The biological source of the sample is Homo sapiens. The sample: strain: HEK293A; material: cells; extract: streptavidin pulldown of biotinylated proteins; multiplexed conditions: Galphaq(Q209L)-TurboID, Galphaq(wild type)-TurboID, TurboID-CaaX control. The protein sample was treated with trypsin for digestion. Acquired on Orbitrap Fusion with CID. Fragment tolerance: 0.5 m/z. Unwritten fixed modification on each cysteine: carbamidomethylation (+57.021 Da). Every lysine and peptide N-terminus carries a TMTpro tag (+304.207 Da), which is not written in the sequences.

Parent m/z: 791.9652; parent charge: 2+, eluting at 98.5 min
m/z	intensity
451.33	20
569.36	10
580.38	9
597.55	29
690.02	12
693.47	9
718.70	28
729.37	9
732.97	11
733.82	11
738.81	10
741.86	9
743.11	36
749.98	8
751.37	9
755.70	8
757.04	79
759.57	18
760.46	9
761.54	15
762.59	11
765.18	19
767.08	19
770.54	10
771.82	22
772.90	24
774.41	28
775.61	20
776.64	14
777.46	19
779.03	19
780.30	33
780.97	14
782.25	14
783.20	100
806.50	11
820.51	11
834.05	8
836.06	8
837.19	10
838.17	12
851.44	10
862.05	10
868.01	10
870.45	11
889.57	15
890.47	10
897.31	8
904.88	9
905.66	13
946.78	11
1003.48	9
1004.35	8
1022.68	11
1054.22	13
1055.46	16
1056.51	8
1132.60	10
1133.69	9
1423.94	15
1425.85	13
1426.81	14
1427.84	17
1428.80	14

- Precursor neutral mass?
  Computed: 1581.916 Da. Method: (m/z − 1.00728) × 2.

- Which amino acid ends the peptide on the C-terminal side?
  Lysine, symbol K.

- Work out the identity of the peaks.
  451.33 -> y1, 580.38 -> y2, 693.47 -> y3, 777.46 -> b4, 783.20 -> prec-H2O^2, 806.50 -> y4, 1003.48 -> b6, 1022.68 -> y6, 1132.60 -> b7, 1133.69 -> b7 iso1

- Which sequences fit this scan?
  QQTDILEK (99%)

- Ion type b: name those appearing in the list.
  b4, b6 and b7.